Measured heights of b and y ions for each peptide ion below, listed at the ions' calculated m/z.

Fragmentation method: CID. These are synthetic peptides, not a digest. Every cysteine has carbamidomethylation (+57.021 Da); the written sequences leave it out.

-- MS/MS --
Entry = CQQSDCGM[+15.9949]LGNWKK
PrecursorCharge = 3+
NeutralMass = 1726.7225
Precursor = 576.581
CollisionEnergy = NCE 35
m/z & Int. & Annotation \\
275.208 & 300 & y2 \\
288.169 & 100 & y4++ \\
289.096 & 1999 & b2 \\
316.679 & 400 & y5++ \\
373.221 & 900 & y6++ \\
417.155 & 1000 & b3 \\
446.739 & 500 & y7++ \\
461.287 & 500 & y3 \\
475.250 & 1100 & y8++ \\
504.187 & 500 & b4 \\
555.265 & 9999 & y9++ \\
612.779 & 1899 & y10++ \\
619.214 & 1700 & b5 \\
632.352 & 1800 & y5 \\
656.295 & 9101 & y11++ \\
720.324 & 9999 & y12++ \\
745.436 & 1300 & y6 \\
779.245 & 200 & b6 \\
784.353 & 600 & y13++ \\
791.316 & 400 & b13++ \\
836.266 & 600 & b7 \\
892.471 & 300 & y7 \\
949.492 & 200 & y8 \\
983.302 & 700 & b8 \\
1109.523 & 100 & y9 \\

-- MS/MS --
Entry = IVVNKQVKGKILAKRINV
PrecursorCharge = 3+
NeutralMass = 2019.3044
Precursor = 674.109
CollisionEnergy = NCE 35
m/z & Int. & Annotation \\
213.160 & 500 & b2 \\
312.228 & 100 & b3 \\
341.716 & 100 & b6++ \\
407.269 & 300 & y7++ \\
426.271 & 200 & b4 \\
463.811 & 400 & y8++ \\
483.808 & 300 & b9++ \\
501.314 & 600 & y4 \\
527.858 & 300 & y9++ \\
547.856 & 1500 & b10++ \\
554.366 & 400 & b5 \\
556.369 & 1200 & y10++ \\
604.398 & 1800 & b11++ \\
620.417 & 1000 & y11++ \\
629.409 & 1500 & y5 \\
660.940 & 1300 & b12++ \\
682.425 & 200 & b6 \\
696.458 & 800 & b13++ \\
700.446 & 2099 & y6 \\
733.980 & 2099 & y13++ \\
760.506 & 200 & b14++ \\
781.493 & 600 & b7 \\
798.028 & 1000 & y14++ \\
813.531 & 2900 & y7 \\
838.557 & 400 & b15++ \\
855.049 & 4499 & y15++ \\
895.099 & 400 & b16++ \\
904.583 & 9999 & y16++ \\
909.588 & 300 & b8 \\
926.615 & 1700 & y8 \\
954.117 & 600 & y17++ \\
966.609 & 200 & b9 \\
1054.709 & 100 & y9 \\
1094.704 & 100 & b10 \\
1111.731 & 300 & y10 \\

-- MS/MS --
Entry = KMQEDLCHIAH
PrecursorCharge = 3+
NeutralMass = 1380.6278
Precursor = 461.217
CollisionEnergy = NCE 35
m/z & Int. & Annotation \\
156.077 & 1600 & y1 \\
227.114 & 900 & y2 \\
239.132 & 900 & y4++ \\
260.143 & 400 & b2 \\
319.147 & 1100 & y5++ \\
340.198 & 1200 & y3 \\
373.181 & 300 & b6++ \\
375.689 & 4899 & y6++ \\
388.201 & 300 & b3 \\
433.203 & 1000 & y7++ \\
477.257 & 2800 & y4 \\
497.724 & 700 & y8++ \\
517.244 & 300 & b4 \\
521.726 & 1300 & b8++ \\
561.753 & 1000 & y9++ \\
578.268 & 1300 & b9++ \\
613.786 & 2800 & b10++ \\
627.274 & 9999 & y10++ \\
632.271 & 3501 & b5 \\
637.287 & 1400 & y5 \\
745.355 & 1000 & b6 \\
750.372 & 300 & y6 \\
865.398 & 300 & y7 \\
905.386 & 400 & b7 \\
994.441 & 500 & y8 \\

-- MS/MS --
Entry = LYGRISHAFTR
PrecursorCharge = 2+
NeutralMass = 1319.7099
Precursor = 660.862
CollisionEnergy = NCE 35
m/z & Int. & Annotation \\
276.167 & 1899 & y2 \\
277.155 & 500 & b2 \\
302.184 & 200 & b5++ \\
316.169 & 1300 & y5++ \\
334.176 & 300 & b3 \\
345.700 & 9999 & b6++ \\
359.685 & 1000 & y6++ \\
414.230 & 1200 & b7++ \\
416.227 & 700 & y7++ \\
423.235 & 1000 & y3 \\
449.748 & 1500 & b8++ \\
490.277 & 2800 & b4 \\
494.272 & 1899 & y4 \\
522.789 & 1800 & y9++ \\
573.806 & 1700 & b10++ \\
603.361 & 2300 & b5 \\
604.320 & 4099 & y10++ \\
631.331 & 3999 & y5 \\
690.393 & 600 & b6 \\
718.363 & 3701 & y6 \\
827.452 & 1700 & b7 \\
831.447 & 4899 & y7 \\
898.489 & 2199 & b8 \\
1044.570 & 200 & y9 \\
1045.558 & 1600 & b9 \\
1146.605 & 1600 & b10 \\

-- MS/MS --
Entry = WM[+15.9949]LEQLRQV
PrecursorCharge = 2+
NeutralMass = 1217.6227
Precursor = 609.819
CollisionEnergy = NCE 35
m/z & Int. & Annotation \\
246.145 & 600 & y2 \\
334.122 & 2800 & b2 \\
402.246 & 4499 & y3 \\
447.206 & 1200 & b3 \\
487.250 & 700 & b7++ \\
515.330 & 2300 & y4 \\
516.779 & 600 & y8++ \\
551.279 & 4499 & b8++ \\
576.249 & 1500 & b4 \\
643.389 & 2700 & y5 \\
704.307 & 800 & b5 \\
772.431 & 3100 & y6 \\
817.391 & 1500 & b6 \\
885.515 & 9999 & y7 \\
973.492 & 2199 & b7 \\
1032.551 & 600 & y8 \\
1101.551 & 200 & b8 \\